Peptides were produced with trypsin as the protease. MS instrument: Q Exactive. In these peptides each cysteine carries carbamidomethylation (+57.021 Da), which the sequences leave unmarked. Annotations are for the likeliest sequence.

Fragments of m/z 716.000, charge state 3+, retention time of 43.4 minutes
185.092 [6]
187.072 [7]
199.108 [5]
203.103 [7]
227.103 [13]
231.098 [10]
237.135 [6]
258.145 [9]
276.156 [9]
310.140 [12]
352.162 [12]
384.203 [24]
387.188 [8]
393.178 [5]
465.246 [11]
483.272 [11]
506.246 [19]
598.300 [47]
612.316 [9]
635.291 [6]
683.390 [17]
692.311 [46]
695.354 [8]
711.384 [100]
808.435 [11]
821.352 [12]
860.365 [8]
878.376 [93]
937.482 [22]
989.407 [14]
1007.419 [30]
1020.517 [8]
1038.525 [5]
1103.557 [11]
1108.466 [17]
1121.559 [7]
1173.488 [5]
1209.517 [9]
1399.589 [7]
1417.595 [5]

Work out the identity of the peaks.
y2 +EK (276.156); y3^2 +E (203.103); y4 +T (506.246); y5 +E (635.291); y6 +G (692.311); y7 +E (821.352); y8 +G (878.376); y9 +E (1007.419); y10 +T (1108.466); y11 +T (1209.517); b3 +FVH (384.203); b4 +V (483.272); b5 +D (598.300); b6 +I (711.384); b7 +P (808.435); b8 +E (937.482); b9 +T (1038.525); y2-H2O (258.145); y3-H2O (387.188); y8-H2O (860.365); y9-H2O (989.407); y13-H2O (1417.595); b9-H2O (1020.517); b10-H2O (1121.559); a6 (683.390); internal EG (187.072); internal PE-CO (199.108); internal PE (227.103); internal ET (231.098); internal VH (237.135); internal HVD (352.162); internal HVDI (465.246)

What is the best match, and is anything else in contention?
FVHVDIPETTEGEGETEEK, 99%